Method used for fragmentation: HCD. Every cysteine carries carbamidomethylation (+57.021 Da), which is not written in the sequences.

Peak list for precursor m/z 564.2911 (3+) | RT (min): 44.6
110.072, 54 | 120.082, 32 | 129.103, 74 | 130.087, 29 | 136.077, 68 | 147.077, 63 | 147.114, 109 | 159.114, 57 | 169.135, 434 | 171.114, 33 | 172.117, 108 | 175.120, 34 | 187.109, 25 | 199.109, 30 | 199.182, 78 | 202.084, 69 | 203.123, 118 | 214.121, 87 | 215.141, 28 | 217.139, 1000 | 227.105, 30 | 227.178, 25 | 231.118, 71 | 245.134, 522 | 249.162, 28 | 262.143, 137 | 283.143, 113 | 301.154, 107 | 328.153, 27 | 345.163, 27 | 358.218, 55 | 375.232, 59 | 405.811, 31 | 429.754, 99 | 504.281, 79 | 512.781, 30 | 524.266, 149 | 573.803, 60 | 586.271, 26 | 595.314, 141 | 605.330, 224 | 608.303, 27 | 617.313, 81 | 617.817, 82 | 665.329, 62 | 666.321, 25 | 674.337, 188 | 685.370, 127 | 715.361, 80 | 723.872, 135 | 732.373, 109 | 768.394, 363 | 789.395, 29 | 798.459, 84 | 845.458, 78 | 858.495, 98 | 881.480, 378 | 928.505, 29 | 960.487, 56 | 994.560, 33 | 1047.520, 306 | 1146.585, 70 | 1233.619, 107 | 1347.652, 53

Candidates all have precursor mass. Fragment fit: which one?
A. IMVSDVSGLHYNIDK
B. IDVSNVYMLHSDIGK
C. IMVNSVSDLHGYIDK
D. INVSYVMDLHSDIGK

Select C (IMVNSVSDLHGYIDK). The counts of b and y ions that match are 9 for A, 3 for B, 18 for C and 4 for D.

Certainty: 99%
Matched peaks: immonium H = 110.072 | y1-H2O = 129.103 | y1-NH3 = 130.087 | immonium Y = 136.077 | y1 = 147.114 | int. SV-CO = 159.114 | int. SV = 187.109 | int. NS = 202.084 | int. MV-CO = 203.123 | int. VN = 214.121 | a2 = 217.139 | int. MV = 231.118 | b2 = 245.134 | y2 = 262.143 | int. VNS-H2O = 283.143 | int. VNS = 301.154 | int. MVN = 345.163 | y9++ = 524.266 | y10++ = 573.803 | y5 = 595.314 | y11-H2O++ = 608.303 | y11++ = 617.313 | y11++ isotope = 617.817 | y12-H2O++ = 665.329 | y12++ = 674.337 | b13++ = 715.361 | y13++ = 723.872 | y6 = 732.373 | y14++ = 789.395 | y7 = 845.458 | y8 = 960.487 | y9 = 1047.520 | y10 = 1146.585 | y11 = 1233.619 | y12 = 1347.652